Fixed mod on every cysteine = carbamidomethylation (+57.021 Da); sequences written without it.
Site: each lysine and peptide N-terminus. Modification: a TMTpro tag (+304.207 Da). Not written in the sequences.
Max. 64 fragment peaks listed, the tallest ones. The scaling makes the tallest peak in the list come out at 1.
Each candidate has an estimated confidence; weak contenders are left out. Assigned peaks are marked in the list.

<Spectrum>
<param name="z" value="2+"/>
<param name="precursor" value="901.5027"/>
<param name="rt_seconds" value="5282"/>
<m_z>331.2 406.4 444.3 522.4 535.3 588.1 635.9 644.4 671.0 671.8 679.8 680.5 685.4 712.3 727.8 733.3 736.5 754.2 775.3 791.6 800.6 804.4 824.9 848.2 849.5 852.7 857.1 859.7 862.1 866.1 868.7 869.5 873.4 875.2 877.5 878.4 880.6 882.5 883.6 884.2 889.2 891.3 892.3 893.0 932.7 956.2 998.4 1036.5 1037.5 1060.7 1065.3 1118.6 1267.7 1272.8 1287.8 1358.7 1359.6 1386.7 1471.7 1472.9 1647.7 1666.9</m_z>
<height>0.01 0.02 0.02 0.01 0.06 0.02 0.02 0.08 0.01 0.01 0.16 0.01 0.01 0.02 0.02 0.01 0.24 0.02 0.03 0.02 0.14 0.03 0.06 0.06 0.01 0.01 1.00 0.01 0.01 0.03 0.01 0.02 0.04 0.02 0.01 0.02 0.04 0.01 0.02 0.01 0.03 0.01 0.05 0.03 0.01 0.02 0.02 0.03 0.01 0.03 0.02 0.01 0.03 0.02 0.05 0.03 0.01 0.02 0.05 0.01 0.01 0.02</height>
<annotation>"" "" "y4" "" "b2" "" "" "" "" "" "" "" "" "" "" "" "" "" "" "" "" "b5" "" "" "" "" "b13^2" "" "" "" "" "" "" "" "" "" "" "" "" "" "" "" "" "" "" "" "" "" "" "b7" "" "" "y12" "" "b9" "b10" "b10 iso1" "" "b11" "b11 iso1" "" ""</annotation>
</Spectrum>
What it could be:
- TEPTAQQNLALQLA	probable
Formula: C72[13C]7H133N19[15N]2O26 | Residues whose order the peaks leave open: T1-E2, P3-A5, N8-L9, Q12-L13

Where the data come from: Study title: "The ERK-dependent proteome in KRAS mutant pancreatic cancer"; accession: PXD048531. Source organism: Homo sapiens. Urea lysis, reduction/alkylation, LysC/trypsin digestion, TMTpro 16-plex labelling, high-pH RP fractionation (24 proteome fractions; Fe-NTA then TiO2 phosphoenrichment), nanoLC C18 120 min on Orbitrap Fusion Lumos, SPS-MS3 for proteome, HCD MS2 for phosphoproteome. Experimental condition: material: cultured cells; health: pancreatic ductal adenocarcinoma (KRAS mutant); extract: total peptides (global proteome); multiplexed conditions: SCH772984 1 uM vs vehicle (DMSO), 1 h and 24 h; fraction: 16. Digestion protease: trypsin. These are CID spectra acquired on Orbitrap Fusion Lumos. The fragment scans are low resolution (about ±0.5 m/z).